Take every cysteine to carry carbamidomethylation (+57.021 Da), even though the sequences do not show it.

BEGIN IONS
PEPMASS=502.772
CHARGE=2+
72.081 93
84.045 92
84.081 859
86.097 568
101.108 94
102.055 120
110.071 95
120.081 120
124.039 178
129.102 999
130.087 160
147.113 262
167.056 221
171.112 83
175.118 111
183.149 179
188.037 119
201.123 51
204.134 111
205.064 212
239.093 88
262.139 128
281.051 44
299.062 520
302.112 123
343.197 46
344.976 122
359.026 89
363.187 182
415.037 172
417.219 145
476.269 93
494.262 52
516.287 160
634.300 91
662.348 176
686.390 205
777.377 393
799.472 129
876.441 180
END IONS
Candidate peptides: {"KVDWLTDK": 0.99}
Modified residues: none | Theoretical neutral mass: 1003.5338 Da | Matched intensity: 54% | Bonds covered: 7 of 7 | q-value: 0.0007 | Stretches of unproven order: none
What each peak is:
Imm-V 72.081
Imm-K-NH3 84.081
Imm-L/I 86.097
a1 101.108
y1-H2O 129.102
y1-NH3 130.087
y1 147.113
y2 262.139
b3 343.197
y3 363.187
y4 476.269
precursor-NH3++ 494.262
y5 662.348
y6 777.377
y7 876.441

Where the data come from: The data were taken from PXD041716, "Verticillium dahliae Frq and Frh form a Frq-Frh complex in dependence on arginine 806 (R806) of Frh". Species: Verticillium dahliae JR2. Sample conditions: strain: JR2; material: mycelium; medium: simulated xylem medium; time: 2 days; extract: GFP pull-down eluate. The proteins were cleaved with trypsin. The experiment used Q Exactive HF as its mass spectrometer. Peaks come from MaxQuant's processed lists, in which most multiply charged fragments are given as 1+.